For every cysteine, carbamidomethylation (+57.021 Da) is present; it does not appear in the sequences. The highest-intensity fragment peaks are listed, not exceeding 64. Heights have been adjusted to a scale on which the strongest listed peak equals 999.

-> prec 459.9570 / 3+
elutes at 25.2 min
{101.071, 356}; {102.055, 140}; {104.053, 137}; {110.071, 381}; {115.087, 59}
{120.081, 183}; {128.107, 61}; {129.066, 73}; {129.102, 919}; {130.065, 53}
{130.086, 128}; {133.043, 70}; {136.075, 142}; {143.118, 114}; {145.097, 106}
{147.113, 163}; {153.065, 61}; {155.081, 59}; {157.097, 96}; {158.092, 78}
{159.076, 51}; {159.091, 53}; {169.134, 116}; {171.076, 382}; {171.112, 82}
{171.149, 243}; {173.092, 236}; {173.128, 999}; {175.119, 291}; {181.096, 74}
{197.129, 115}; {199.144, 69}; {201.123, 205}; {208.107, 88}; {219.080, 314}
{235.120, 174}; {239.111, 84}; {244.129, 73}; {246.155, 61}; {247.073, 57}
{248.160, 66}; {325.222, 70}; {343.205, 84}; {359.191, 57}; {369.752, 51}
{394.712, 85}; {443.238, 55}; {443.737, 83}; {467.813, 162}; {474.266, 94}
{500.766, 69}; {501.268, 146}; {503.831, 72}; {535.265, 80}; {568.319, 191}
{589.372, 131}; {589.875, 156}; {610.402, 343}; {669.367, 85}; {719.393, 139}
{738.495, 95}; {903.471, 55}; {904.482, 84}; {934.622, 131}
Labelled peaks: y1 +K = 147.113, y5 = 610.402, y6 +K = 738.495, y6^2 = 369.752, y8 +PV = 934.622, y8^2 = 467.813, y11^2 +TAA = 589.372, b2 +TV = 201.123, y1-H2O = 129.102, y1-NH3 = 130.086, a2 = 173.128, internal TAA = 244.129, internal PVK = 325.222, y11^2+i = 589.875
Possible identities:
1) TVTAAPVKPLRPK [0.90]
PTMs: none | Error: -0.9 ppm | Bond coverage: 5 of 12 | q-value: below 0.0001 | Taxon: Phaeocystis antarctica | Measured neutral mass: 1376.849 Da | Order not fixed by the main ion series: T1-V2, T3-A5, P6-V7, P9-P12

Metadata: The specimen is from Phaeocystis antarctica. For digestion, trypsin was used. Measured on Q Exactive.